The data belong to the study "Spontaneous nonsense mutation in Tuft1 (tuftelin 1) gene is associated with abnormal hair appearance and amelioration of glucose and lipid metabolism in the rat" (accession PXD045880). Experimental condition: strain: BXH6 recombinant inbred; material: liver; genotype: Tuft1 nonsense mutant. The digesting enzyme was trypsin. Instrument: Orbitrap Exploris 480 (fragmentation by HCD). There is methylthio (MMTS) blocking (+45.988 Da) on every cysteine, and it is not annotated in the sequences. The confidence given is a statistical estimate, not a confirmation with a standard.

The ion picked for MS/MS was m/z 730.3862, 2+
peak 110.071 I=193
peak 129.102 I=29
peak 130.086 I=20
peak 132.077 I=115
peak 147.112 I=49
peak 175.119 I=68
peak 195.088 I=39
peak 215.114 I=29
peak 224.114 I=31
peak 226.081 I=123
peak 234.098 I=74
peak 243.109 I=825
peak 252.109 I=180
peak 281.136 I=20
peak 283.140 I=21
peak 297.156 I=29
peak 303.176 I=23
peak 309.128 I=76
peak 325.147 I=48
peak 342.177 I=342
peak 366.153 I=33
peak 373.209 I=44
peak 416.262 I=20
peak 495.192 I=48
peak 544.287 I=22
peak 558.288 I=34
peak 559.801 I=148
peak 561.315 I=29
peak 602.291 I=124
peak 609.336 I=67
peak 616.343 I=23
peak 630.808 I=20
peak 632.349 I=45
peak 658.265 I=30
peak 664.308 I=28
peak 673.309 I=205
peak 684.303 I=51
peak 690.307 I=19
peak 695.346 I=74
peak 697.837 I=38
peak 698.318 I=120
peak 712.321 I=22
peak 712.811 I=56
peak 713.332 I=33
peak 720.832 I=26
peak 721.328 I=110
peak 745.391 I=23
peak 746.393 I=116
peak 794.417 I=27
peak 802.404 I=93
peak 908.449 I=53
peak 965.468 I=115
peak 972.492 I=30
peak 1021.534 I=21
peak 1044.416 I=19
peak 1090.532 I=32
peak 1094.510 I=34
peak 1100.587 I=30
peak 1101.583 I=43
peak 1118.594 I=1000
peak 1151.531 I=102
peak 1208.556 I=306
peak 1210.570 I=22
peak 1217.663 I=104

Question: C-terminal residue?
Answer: K = lysine.

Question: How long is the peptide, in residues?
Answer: The peptide is 13 residues long.

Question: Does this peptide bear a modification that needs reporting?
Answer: No, there is none to report.

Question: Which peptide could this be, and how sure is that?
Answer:
#1 NQVPINVHANPEK (almost certain)

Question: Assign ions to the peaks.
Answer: 110.07: H immonium | 129.10: y1-H2O | 130.09: y1-NH3 | 147.11: y1 | 215.11: a2 | 226.08: b2-NH3 | 243.11: b2 | 283.14: int. ANP | 325.15: b3-NH3 | 342.18: b3 | 373.21: y3 | 544.29: b10 2+ | 558.29: y5 | 559.80: y10 2+ | 561.32: int. PINVH | 609.34: y11 2+ | 632.35: int. PINVHA | 695.35: y6 | 794.42: y7 | 908.45: y8 | 1021.53: y9 | 1100.59: y10-H2O | 1118.59: y10 | 1217.66: y11

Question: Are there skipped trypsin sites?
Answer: None present.